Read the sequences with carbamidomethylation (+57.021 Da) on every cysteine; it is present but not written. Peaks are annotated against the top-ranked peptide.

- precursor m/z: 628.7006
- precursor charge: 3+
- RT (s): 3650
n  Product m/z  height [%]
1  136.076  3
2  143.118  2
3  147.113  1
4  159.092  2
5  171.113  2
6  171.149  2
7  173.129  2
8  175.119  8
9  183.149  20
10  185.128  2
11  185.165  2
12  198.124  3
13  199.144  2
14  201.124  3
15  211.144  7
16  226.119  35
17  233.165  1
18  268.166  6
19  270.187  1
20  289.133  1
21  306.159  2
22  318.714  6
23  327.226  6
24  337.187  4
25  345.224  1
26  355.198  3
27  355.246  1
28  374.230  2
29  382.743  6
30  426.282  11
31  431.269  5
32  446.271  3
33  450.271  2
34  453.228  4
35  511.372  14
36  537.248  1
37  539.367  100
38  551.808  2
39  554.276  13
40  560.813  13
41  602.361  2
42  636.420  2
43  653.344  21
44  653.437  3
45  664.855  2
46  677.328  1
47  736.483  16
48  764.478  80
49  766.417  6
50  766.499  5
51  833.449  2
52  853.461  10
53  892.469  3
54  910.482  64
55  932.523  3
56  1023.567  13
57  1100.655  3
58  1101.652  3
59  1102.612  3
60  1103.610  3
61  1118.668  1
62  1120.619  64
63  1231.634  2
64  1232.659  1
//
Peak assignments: 143.118 internal-VA-28, 171.113 internal-VA, 171.149 internal-VV-28, 173.129 internal-SL-28, 175.119 y1, 183.149 internal-LP-28, 185.128 internal-AL, 198.124 internal-PQ-28, 199.144 internal-VV, 201.124 internal-SL, 211.144 internal-LP, 226.119 internal-PQ, 268.166 internal-PLG, 270.187 b5^2, 289.133 y2-17, 306.159 y2, 318.714 b6^2, 355.198 internal-PLGS, 355.246 b3, 374.230 b7-17^2, 382.743 b7^2, 426.282 b4, 431.269 b8^2, 453.228 y3, 511.372 a5, 537.248 y4-17, 539.367 b5, 551.808 y10-18^2, 554.276 y4, 560.813 y10^2, 636.420 b6, 653.344 y5, 664.855 y12-17^2, 736.483 a7, 764.478 b7, 853.461 y7, 892.469 y8-18, 910.482 y8, 1023.567 y9, 1100.655 b11-18, 1101.652 b11-17, 1102.612 y10-18, 1103.610 y10-18 M+1, 1118.668 b11, 1120.619 y10
Peptide call: RVVALPQPLGSLVTFMR (very high, 99%)
Mods: none
Theoretical neutral mass: 1883.0815 Da
Bonds covered: 14 of 16
Protein match: PRTRC system protein D (PHG330, Q7WX12)
Location: 148-164
Measured neutral mass: 1883.080 Da
Order taken from the database: R1-V3

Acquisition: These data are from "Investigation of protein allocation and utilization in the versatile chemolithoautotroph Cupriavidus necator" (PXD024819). Derived from Cupriavidus necator H16. Recorded for this sample: strain: H16 (DSM 428); genome: GCA_000009285.2; material: whole cells; setting: chemostat steady state; medium: minimal medium, ammonium limitation (fructose carbon source); dilution rate: 0.20 per hour. The digest was prepared with trypsin. The measurements used Q Exactive HF as the mass spectrometer and HCD for fragmentation.